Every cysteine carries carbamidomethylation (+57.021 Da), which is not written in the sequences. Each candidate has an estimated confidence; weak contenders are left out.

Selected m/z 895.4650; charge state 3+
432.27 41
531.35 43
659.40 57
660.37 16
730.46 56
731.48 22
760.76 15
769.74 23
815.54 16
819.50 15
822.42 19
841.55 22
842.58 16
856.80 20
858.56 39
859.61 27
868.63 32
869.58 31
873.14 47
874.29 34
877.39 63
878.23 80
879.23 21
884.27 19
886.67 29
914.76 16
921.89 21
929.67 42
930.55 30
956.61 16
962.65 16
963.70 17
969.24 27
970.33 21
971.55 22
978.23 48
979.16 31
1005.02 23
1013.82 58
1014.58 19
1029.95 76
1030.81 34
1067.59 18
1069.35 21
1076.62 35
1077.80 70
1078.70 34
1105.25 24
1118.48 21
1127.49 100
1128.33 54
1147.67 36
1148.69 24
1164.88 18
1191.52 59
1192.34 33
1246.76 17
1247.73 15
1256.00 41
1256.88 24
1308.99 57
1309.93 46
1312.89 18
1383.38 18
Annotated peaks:
* 432.27 = y3
* 531.35 = y4
* 659.40 = y5
* 730.46 = y6
* 858.56 = y7
* 929.67 = y8
* 1076.62 = y9
* 1147.67 = y10
* 1246.76 = y11
* 1164.88 = y22²⁺
* 841.55 = b7
* 769.74 = b15²⁺
* 978.23 = b19²⁺
* 1013.82 = b20²⁺
* 1077.80 = b21²⁺
* 1127.49 = b22²⁺
* 1191.52 = b23²⁺
* 1256.00 = b24²⁺
* 969.24 = b19-H2O²⁺
* 660.37 = y5 iso1
* 731.48 = y6 iso1
* 859.61 = y7 iso1
* 930.55 = y8 iso1
* 1148.69 = y10 iso1
* 1247.73 = y11 iso1
Interpretation: VPCKQDILATAGLAVAM[Oxidation]AQAQVQER [99%]
Monoisotopic mass: 2683.3786 Da; Matched intensity: 46%; Cleavages seen: 13 of 24; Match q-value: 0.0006; Observed mass: 2683.373 Da; Order not shown by the fragments: V1-C3, K4-I7, L8-A14

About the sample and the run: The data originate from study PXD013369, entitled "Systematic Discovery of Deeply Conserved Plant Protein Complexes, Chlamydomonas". Organism of origin: Chlamydomonas reinhardtii. Experimental condition: run type: fraction series; strain: UTEX 2337 (cell wall-less); material: whole cells; extract: nuclear extract (CelLytic PN kit); method: size exclusion fractionation (BioSep-SEC-s4000), Orbitrap Fusion; fraction: 27. Proteolysis was carried out with trypsin. Expect fragment mass errors of up to 0.5 m/z.